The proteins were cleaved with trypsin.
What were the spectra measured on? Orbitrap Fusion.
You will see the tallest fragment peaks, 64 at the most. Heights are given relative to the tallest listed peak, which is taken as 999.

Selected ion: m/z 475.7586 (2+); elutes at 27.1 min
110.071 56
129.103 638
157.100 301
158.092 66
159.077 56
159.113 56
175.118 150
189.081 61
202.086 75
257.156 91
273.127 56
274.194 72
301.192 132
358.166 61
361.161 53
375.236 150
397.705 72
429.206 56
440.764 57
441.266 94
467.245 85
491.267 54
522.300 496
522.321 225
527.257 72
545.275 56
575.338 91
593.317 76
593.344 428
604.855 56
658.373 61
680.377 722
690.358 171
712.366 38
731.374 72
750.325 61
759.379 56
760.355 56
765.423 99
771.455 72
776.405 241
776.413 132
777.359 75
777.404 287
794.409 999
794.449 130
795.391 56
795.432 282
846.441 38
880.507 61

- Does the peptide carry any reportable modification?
  Negative.

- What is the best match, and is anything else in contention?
  GVNSAFTVR
Certainty: confident

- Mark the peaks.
  129.10 a2+, 157.10 b2+, 158.09 y1-NH3+, 159.08 internal SA, 175.12 y1+, 257.16 y2-NH3+, 358.17 b4+, 375.24 y3+, 397.71 y7++, 429.21 b5+, 467.25 parent-NH3++, 522.30 y4+, 575.34 y5-H2O+, 593.34 y5+, 680.38 y6+, 759.38 b8-NH3+, 776.41 b8+, 777.40 y7-NH3+, 794.41 y7+

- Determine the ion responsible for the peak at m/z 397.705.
  The peak at m/z 397.705 comes from y7++, that is, the last 7 residues (NSAFTVR), charge 2+.